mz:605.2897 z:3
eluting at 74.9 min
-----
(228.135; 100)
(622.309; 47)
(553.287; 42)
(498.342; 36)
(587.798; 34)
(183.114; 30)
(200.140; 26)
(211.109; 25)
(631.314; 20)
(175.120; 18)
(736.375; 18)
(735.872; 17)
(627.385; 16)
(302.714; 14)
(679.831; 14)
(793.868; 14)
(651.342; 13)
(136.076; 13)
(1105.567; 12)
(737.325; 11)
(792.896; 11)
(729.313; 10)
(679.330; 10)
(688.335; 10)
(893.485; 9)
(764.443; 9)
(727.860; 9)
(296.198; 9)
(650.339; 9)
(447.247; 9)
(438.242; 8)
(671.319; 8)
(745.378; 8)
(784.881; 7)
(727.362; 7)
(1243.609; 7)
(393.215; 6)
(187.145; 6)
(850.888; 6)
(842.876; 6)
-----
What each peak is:
* 175.120 = y1
* 498.342 = y4
* 627.385 = y5
* 764.443 = y6
* 893.485 = y7
* 447.247 = y7^2
* 1105.567 = y9
* 553.287 = y9^2
* 737.325 = y12^2
* 793.868 = y13^2
* 850.888 = y14^2
* 228.135 = b2
* 587.798 = y10-H3PO4^2
* 631.314 = y11-H3PO4^2
* 688.335 = y12-H3PO4^2
* 211.109 = b2-NH3
* 200.140 = a2
Rank 1: LNINSS(ph)PDEHEPLLR (confidence 0.98)
Modifications: phosphorylation on S6; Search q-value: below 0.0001; Species: Homo sapiens; Observed mass: 1812.847 Da; Order not shown by the fragments: N4-S6, P7-D8, P12-L14

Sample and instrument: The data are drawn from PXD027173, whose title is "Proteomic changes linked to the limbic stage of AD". Sample origin: Homo sapiens. Sample conditions: material: brain tissue, perirhinal cortex; clinical group: Alzheimer's disease (Braak stage III-IV); extract: Fe(III)-IMAC phosphopeptide enrichment. enzyme=trypsin. Spectra were acquired by HCD fragmentation; the instrument was Q Exactive HF.